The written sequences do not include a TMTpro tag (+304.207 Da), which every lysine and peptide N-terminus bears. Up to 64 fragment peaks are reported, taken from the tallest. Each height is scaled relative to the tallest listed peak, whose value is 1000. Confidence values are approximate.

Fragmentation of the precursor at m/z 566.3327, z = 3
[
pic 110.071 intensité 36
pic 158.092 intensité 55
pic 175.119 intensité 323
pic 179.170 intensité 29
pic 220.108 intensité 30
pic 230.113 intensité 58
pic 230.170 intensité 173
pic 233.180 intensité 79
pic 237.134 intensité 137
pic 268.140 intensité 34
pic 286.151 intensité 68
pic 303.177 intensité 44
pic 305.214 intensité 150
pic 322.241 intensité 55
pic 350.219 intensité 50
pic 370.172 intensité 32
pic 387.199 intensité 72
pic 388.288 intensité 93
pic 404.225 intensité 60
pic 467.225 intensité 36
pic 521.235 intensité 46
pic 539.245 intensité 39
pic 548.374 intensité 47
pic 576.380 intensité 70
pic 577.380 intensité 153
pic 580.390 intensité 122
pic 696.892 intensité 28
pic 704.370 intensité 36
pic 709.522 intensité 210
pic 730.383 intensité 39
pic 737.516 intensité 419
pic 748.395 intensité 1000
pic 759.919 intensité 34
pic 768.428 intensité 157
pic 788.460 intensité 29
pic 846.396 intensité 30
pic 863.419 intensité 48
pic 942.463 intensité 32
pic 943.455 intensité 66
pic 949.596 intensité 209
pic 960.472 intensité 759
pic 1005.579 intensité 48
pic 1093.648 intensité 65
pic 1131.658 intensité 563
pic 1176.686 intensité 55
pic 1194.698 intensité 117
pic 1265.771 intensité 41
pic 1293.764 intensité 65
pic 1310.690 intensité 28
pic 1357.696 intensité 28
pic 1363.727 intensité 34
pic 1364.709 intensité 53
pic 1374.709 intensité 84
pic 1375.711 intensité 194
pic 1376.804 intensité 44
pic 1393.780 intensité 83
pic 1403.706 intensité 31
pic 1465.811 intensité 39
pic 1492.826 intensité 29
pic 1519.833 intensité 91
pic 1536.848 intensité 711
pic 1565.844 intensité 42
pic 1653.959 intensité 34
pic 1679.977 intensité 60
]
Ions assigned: y1-NH3 at 158.092, y1 at 175.119, int. TQ at 230.113, y2-NH3 at 286.151, y2 at 303.177, whole tag at 305.214, y3-NH3 at 387.199, y3 at 404.225, a1 at 709.522, y7-H2O at 730.383, b1 at 737.516, y7 at 748.395, y8-NH3 at 846.396, y8 at 863.419, y9-H2O at 942.463, y9-NH3 at 943.455, b3 at 949.596, y9 at 960.472, b5 at 1093.648, b6-H2O at 1176.686, b6 at 1194.698, a7 at 1265.771, b7 at 1293.764, b8-H2O at 1376.804
Putative peptide: KPDGSTVTQR (confidence 0.99)
PTMs: only the fixed ones
Chemical formula: C60[13C]14H127N17[15N]4O23
Matched intensity: 52%
Backbone bonds with an ion: 8 of 9
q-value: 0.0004
Order not shown by the fragments: G4-S5

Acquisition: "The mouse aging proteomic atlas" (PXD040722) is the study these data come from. Organism of origin: Mus musculus. Sample conditions: strain: C57BL/6J; genotype: wild type; mixed in run: ages 6, 15, 24 and 30 months. The digest was prepared with trypsin. The mass spectrometer used for acquisition was Orbitrap Fusion Lumos.